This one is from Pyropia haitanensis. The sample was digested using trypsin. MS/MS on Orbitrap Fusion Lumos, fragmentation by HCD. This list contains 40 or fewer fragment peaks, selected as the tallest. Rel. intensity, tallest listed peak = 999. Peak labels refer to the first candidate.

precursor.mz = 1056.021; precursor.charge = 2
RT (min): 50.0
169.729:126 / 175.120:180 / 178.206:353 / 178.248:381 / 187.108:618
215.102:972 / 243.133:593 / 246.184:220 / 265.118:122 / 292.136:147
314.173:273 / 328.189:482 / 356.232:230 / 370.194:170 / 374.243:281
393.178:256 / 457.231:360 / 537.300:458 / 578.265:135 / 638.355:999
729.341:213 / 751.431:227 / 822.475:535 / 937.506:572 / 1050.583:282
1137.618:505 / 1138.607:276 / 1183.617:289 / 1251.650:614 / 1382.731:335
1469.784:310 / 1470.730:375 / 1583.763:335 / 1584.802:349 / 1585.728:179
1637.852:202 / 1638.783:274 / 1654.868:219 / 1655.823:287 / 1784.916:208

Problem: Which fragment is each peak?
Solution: 187.11 a2; 215.10 b2; 243.13 internal LE; 246.18 y2; 265.12 internal TY; 314.17 internal LEA; 328.19 b3; 356.23 y3-18; 374.24 y3; 393.18 internal TYQ; 457.23 b4; 537.30 y4; 638.36 y5; 729.34 b7; 751.43 y6; 822.48 y7; 937.51 y8; 1050.58 y9; 1137.62 y10; 1251.65 y11; 1583.76 y14

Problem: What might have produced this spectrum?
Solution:
- DVLEANSMNSIDAITYQVK [0.99]

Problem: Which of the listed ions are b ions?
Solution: b2, b3, b4 and b7.